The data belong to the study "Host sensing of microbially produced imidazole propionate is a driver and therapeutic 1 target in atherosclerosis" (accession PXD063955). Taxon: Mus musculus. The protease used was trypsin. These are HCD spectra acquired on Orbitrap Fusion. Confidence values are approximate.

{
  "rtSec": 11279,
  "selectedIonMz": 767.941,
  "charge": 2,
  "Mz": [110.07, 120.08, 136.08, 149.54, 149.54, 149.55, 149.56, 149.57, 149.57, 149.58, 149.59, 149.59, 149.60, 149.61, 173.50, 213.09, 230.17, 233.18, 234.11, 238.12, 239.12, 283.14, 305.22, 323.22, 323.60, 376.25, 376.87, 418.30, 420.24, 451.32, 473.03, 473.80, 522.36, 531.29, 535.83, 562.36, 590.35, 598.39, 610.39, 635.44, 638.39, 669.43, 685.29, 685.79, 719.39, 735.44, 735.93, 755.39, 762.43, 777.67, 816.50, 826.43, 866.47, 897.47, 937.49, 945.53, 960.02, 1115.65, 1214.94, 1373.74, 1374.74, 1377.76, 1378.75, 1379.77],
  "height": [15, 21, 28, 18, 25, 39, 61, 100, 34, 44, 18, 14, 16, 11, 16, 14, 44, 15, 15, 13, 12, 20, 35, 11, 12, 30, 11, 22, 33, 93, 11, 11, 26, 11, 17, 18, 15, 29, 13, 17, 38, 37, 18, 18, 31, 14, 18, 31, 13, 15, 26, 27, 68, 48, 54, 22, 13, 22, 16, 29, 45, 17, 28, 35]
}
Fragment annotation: {"451.32": "y1 +K(tmtpro)", "598.39": "y2 +F", "669.43": "y3 +A", "816.50": "y4 +F", "945.53": "y5 +E", "1115.65": "y7 +GI", "420.24": "b1 +(tmtpro)-D", "590.35": "b3 +GI", "719.39": "b4 +E", "866.47": "b5 +F", "937.49": "b6 +A", "562.36": "a3", "120.08": "Imm-F", "305.22": "tag ion"}
Sequence: (tmtpro)-DGIEFAFK(tmtpro)
Assignment confidence: 99%
Not ruled out: none close
Mods: a TMTpro tag on the N-terminus and a TMTpro tag on K8
Formula: C60[13C]14H113N11[15N]4O19
Bond coverage: 6 of 7
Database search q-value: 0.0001
Measured neutral mass: 1533.867 Da
Order not fixed by the main ion series: G2-I3